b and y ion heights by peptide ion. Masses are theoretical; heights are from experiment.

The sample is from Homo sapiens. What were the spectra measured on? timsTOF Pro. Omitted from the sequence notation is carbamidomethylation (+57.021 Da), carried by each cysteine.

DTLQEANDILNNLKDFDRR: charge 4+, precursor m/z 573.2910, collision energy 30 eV
1) 458.225; I=49 = b4
2) 532.286; I=5 = y8 2+
3) 587.267; I=56 = b5
4) 589.307; I=52 = y9 2+
5) 645.849; I=65 = y10 2+
6) 702.391; I=99 = y11 2+
7) 759.905; I=100 = y12 2+
8) 836.437; I=30 = y6
9) 852.445; I=57 = y14 2+
10) 887.374; I=39 = b8
11) 916.966; I=46 = y15 2+
12) 1177.607; I=5 = y9

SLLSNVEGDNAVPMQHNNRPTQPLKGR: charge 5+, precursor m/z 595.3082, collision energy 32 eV
1) 201.123; I=44 = b2
2) 314.207; I=32 = b3
3) 473.319; I=37 = y4
4) 515.282; I=28 = b5
5) 570.372; I=33 = y5
6) 583.841; I=29 = y10 2+
7) 614.351; I=9 = b6
8) 640.863; I=44 = y11 2+
9) 698.431; I=37 = y6
10) 709.392; I=42 = y12 2+
11) 773.422; I=26 = y13 2+
12) 838.942; I=35 = y14 2+
13) 887.468; I=100 = y15 2+
14) 896.531; I=42 = y8
15) 937.002; I=29 = y16 2+
16) 1029.485; I=14 = b10
17) 1100.522; I=16 = b11

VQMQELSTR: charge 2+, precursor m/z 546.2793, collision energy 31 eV
1) 363.199; I=96 = y3
2) 476.283; I=100 = y4
3) 605.325; I=90 = y5
4) 616.276; I=35 = b5
5) 733.384; I=57 = y6
6) 864.424; I=49 = y7
7) 992.483; I=46 = y8